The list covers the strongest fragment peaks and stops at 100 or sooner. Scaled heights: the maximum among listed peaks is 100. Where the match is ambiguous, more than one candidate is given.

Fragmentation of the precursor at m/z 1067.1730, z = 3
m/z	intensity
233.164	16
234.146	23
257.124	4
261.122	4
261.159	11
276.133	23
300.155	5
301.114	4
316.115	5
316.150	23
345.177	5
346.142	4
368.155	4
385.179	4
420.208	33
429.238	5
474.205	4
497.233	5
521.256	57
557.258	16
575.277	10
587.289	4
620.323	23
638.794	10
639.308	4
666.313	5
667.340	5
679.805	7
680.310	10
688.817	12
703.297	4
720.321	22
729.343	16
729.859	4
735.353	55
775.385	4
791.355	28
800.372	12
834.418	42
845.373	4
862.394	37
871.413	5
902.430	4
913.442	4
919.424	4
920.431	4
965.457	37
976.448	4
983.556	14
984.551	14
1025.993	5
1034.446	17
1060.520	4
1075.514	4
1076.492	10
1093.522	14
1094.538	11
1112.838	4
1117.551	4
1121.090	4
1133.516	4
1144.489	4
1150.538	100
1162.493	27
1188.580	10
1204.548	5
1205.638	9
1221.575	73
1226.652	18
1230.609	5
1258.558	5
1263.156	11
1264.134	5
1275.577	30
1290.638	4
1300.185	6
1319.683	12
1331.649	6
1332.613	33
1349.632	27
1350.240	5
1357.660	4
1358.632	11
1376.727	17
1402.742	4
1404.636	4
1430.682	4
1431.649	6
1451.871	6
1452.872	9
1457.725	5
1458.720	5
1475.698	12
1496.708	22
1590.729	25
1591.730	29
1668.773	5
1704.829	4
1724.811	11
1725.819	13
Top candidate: LGEEQYAAGDQITVDLFQAGQMVDVTGESK [99%]
Modified residues: none
Molecular formula: C137H215N35O51S
Calculated monoisotopic mass: 3198.5027 Da
Explained intensity: 73%
Bond coverage: 23 of 29
Source protein: Large ribosomal subunit protein uL3 (rplC, Q9HWD5)
Annotated peaks:
mz,ion
233.16,LF-CO internal
234.15,y2
257.12,QAG internal
261.16,LF internal
276.13,FQ internal
300.16,b3
301.11,GDQ internal
316.12,GEE internal
316.15,TVD internal
345.18,y3-H2O
346.14,MVD internal
385.18,QAGQ internal
420.21,y4
521.26,y5
557.26,b5
620.32,y6
666.31,y13-H2O^2+
703.30,b6-NH3
720.32,b6
735.35,y7
791.36,b7
834.42,y8
845.37,b8-NH3
862.39,b8
919.42,b9
920.43,b9 isotope
965.46,y9
1034.45,b10
1075.51,y10-H2O
1076.49,y10-NH3
1093.52,y10
1133.52,y11-NH3
1144.49,b11-H2O
1150.54,y11
1162.49,b11
1204.55,y12-NH3
1221.58,y12
1258.56,b12-NH3
1275.58,b12
1332.61,y13-NH3
1349.63,y13
1358.63,b13-H2O
1475.70,b14
1496.71,y14
1590.73,b15
1591.73,b15 isotope
1724.81,y16
1725.82,y16 isotope

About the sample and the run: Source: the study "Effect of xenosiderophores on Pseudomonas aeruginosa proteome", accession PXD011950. Derived from Pseudomonas aeruginosa PAO1. Sample details: strain: PAO1; material: cell lysate; medium: iron-starvation medium. Enzymatic digestion was performed using trypsin. MS/MS acquired on Q Exactive.